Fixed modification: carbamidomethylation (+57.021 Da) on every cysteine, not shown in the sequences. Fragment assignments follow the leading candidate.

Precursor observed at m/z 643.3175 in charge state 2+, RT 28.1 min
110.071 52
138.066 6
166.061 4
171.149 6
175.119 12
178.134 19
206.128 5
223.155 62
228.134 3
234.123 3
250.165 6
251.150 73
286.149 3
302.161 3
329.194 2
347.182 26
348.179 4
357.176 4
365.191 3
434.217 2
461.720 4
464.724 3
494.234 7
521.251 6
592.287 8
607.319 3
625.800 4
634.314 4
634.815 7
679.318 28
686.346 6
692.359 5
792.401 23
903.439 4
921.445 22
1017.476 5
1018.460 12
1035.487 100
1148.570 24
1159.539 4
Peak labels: y1 +R = 175.12; y3 +MQ = 434.22; y4 +S = 521.25; y5 +A = 592.29; y6 +S = 679.32; y7 +L = 792.40; y8 +E = 921.45; y9 +N = 1035.49; y10 +L = 1148.57; b2 +HL = 251.15; b3 +N = 365.19; b4 +E = 494.23; b5 +L = 607.32; y2-NH3 = 286.15; y8-H2O = 903.44; y9-H2O = 1017.48; y9-NH3 = 1018.46; b3-H2O = 347.18; a2 = 223.16; p-H2O++ = 634.31; int. LN = 228.13; int. LNE = 357.18; H immonium = 110.07
Rank 1: HLNELSASMQR
Estimated confidence: 99%
Modified residues: none | Chemical formula: C52H88N18O18S | Monoisotopic mass: 1284.6245 Da | Backbone bonds with an ion: 9 of 10 | Protein's organism: Homo sapiens | Neutral mass: 1284.620 Da | Residues the ladder does not order: M9-Q10

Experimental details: The biological material was derived from Homo sapiens. Digested with trypsin. For these spectra the fragmentation method was HCD.